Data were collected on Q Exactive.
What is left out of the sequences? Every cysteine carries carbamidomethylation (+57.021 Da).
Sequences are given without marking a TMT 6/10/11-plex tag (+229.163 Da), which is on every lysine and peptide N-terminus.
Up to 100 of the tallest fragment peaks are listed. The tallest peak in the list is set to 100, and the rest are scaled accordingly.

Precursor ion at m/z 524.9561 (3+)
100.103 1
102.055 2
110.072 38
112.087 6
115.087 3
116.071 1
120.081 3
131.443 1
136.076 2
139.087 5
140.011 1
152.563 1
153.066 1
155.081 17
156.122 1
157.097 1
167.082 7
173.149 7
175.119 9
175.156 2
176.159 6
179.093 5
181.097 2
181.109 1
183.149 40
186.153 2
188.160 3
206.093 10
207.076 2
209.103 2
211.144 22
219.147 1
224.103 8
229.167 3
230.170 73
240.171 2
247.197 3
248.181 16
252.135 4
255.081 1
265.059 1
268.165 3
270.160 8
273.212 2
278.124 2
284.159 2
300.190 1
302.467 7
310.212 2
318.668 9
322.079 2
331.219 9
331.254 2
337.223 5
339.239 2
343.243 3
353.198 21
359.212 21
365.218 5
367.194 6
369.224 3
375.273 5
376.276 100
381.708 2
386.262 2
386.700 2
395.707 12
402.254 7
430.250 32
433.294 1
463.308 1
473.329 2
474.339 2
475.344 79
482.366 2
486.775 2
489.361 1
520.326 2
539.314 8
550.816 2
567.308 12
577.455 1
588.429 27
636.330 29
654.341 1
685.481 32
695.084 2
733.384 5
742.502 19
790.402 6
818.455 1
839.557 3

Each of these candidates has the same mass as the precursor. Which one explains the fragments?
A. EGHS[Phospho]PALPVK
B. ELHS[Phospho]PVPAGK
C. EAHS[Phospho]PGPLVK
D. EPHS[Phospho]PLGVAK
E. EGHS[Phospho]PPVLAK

Option C. Match counts for b and y ions: 5 for A, 3 for B, 11 for C, 2 for D and 2 for E.

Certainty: secure
Peak identities:
| m/z | ion |
|---|---|
| 376.276 | y1 |
| 475.344 | y2 |
| 588.429 | y3 |
| 685.481 | y4 |
| 343.243 | y4²⁺ |
| 742.502 | y5 |
| 839.557 | y6 |
| 359.212 | b1 |
| 430.250 | b2 |
| 567.308 | b3 |
| 284.159 | b3²⁺ |
| 636.330 | b4-H3PO4 |
| 318.668 | b4-H3PO4²⁺ |
| 733.384 | b5-H3PO4 |
| 367.194 | b5-H3PO4²⁺ |
| 790.402 | b6-H3PO4 |
| 395.707 | b6-H3PO4²⁺ |
| 331.219 | a1 |
| 402.254 | a2 |
| 539.314 | a3 |
| 155.081 | int. PG |
| 181.109 | int. AH-CO |
| 183.149 | int. PL-CO |
| 209.103 | int. AH |
| 211.144 | int. PL |
| 252.135 | int. PGP |
| 265.059 | int. S[Phospho]P |
| 268.165 | int. GPL |
| 310.212 | int. PLV |
| 322.079 | int. S[Phospho]PG |
| 365.218 | int. PGPL |
| 102.055 | immonium E |
| 110.072 | immonium H |
| 230.170 | intact tag |